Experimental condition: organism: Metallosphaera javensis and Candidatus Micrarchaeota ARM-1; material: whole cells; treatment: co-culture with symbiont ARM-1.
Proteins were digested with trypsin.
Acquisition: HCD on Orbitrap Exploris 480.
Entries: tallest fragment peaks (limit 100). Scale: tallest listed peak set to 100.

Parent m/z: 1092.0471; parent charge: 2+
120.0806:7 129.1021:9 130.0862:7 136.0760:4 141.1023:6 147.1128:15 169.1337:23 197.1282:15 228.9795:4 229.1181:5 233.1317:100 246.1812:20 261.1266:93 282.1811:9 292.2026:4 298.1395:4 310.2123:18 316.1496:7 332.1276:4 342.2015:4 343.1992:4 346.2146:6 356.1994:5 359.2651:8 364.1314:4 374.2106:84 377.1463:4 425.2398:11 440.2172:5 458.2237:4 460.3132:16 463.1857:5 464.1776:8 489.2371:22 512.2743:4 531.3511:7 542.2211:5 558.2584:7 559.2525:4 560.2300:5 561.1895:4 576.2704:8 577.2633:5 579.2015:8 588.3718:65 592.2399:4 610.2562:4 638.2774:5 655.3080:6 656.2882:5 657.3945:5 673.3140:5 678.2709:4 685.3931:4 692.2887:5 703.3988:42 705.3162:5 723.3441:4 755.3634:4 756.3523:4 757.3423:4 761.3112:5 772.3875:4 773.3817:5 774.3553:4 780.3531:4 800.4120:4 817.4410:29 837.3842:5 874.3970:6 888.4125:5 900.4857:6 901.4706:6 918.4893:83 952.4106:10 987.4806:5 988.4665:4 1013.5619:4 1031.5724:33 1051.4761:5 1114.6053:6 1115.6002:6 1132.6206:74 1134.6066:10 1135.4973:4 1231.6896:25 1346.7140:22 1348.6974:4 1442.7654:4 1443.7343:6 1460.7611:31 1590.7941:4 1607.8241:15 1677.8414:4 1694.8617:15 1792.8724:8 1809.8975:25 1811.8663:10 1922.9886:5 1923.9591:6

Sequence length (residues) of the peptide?
The peptide is 20 residues long.

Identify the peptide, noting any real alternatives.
{"M(ox)LIDSFNDVTITNDGATIVK": 0.99}

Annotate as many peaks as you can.
a(2) at 233.1317, b(2) at 261.1266, b(3) at 374.2106, y(9) at 918.4893, y(11) at 1132.6206, y(6) at 588.3718, y(7) at 703.3988, y(10) at 1031.5724, y(14) at 1460.7611, y(8) at 817.4410, y(12) at 1231.6896, y(17) at 1809.8975, y(13) at 1346.7140, b(4) at 489.2371, y(2) at 246.1812, b(3)-64 at 310.2123, y(4) at 460.3132, b(2)-64 at 197.1282, y(16) at 1694.8617, y(15) at 1607.8241, y(1) at 147.1128, b(4)-64 at 425.2398, b(8) at 952.4106, y(1)-18 at 129.1021, DSFN internal at 464.1776, y(3) at 359.2651, y(17)-17 at 1792.8724, b(5) at 576.2704, y(5) at 531.3511, IDS internal at 316.1496, y(1)-17 at 130.0862, F immonium at 120.0806, b(5)-18 at 558.2584, y(11)-17 at 1115.6002, y(14)-17 at 1443.7343, a(3) at 346.2146, y(9)-17 at 901.4706, y(11)-18 at 1114.6053, y(9)-18 at 900.4857, b(9)-64 at 987.4806, b(7)-64 at 773.3817, b(9) at 1051.4761, ID internal at 229.1181, b(3)-18 at 356.1994, b(8)-64 at 888.4125, b(7) at 837.3842, b(10)-17 at 1135.4973, FND internal at 377.1463, b(5)-64 at 512.2743, b(6) at 723.3441, y(15)-17 at 1590.7941, y(8)-17 at 800.4120, y(16)-17 at 1677.8414, y(7)-18 at 685.3931, LID internal at 342.2015, IDS-18 internal at 298.1395, GATI internal at 343.1992, y(10)-18 at 1013.5619

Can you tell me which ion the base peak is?
The peak at m/z 233.1317 is assigned to a(2), which represents the first 2 residues (ML), charge 1+, minus CO.

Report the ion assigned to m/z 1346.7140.
m/z 1346.7140 = y(13); the last 13 residues (DVTITNDGATIVK), charge 1+.

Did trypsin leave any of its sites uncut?
Missed cleavages: none.

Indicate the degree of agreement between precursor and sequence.
Theory gives m/z 1092.0487; the error is then -1.4 ppm.